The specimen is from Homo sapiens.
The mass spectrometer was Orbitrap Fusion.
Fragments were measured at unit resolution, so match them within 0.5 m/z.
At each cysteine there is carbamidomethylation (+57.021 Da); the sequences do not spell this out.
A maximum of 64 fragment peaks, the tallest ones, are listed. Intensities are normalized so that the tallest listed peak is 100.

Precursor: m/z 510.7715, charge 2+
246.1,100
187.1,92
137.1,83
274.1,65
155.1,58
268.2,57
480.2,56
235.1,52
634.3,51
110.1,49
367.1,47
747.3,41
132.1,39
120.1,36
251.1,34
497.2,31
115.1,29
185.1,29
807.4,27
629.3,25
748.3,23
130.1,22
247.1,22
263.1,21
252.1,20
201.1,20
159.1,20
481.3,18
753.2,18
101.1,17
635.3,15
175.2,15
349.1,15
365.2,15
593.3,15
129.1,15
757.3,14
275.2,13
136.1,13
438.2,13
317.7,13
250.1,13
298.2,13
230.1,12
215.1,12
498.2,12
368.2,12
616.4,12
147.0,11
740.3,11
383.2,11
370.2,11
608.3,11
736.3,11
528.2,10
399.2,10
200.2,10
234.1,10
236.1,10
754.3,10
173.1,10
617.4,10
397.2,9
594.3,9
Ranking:
1) SWLHNDLK(+8.01) - 99%
Modifications: a heavy SILAC label on K8
Elemental formula: C40[13C]6H69N11[15N]2O13
Mass error: +0.5 ppm
Bond coverage: 6 of 7
Organism: Homo sapiens
Measured neutral mass: 1019.528 Da
Order taken from the database: S1-W2
Identified fragments:
155.1  y(1)+
268.2  y(2)+
383.2  y(3)+
497.2  y(4)+
634.3  y(5)+
317.7  y(5)++
747.3  y(6)+
274.1  b(2)+
753.2  b(6)+
137.1  y(1)-H2O+
250.1  y(2)-H2O+
736.3  b(6)-NH3+
246.1  a(2)+
365.2  y(3)-H2O+ or y(6)-H2O++
110.1  imm. H
159.1  imm. W
498.2  y(4)+ M+1
635.3  y(5)+ M+1
748.3  y(6)+ M+1
754.3  b(6)+ M+1